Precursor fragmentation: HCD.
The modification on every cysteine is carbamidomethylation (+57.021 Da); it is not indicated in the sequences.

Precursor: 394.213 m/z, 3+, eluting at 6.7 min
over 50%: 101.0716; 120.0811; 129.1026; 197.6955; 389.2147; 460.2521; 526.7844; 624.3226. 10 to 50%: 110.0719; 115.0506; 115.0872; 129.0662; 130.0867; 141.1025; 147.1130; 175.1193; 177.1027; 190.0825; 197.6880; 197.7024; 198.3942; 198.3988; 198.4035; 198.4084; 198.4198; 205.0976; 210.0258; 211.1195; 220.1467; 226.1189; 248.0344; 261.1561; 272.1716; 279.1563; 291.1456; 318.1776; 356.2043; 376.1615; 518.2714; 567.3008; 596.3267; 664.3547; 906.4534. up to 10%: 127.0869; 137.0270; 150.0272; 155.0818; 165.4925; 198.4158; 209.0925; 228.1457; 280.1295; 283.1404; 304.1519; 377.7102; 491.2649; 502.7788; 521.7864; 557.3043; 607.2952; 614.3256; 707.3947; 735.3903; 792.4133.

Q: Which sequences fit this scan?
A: GAARPNGPAAGNK [99%]

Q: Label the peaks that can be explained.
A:
m/z 147.1130: y1
m/z 261.1561: y2
m/z 318.1776: y3
m/z 389.2147: y4
m/z 460.2521: y5
m/z 557.3043: y6
m/z 279.1563: y6 2+
m/z 614.3256: y7
m/z 491.2649: y10 2+
m/z 526.7844: y11 2+
m/z 129.0662: b2
m/z 356.2043: b4
m/z 567.3008: b6
m/z 624.3226: b7
m/z 792.4133: b9
m/z 129.1026: y1-H2O
m/z 130.0867: y1-NH3
m/z 518.2714: y11-NH3 2+
m/z 607.2952: b7-NH3
m/z 304.1519: b7-NH3 2+
m/z 101.0716: a2
m/z 596.3267: a7
m/z 127.0869: internal-GP-CO
m/z 155.0818: internal-GP
m/z 226.1189: internal-GPA
m/z 228.1457: internal-AR

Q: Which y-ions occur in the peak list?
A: y1, y2, y3, y4, y5, y6, y7, y10 and y11.

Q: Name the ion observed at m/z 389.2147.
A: The peak at m/z 389.2147 comes from y4, that is, the last 4 residues (AGNK), charge 1+.

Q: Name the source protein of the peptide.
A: Ras-related protein Rab-5C (RAB5C, P51148), residues 6 to 18.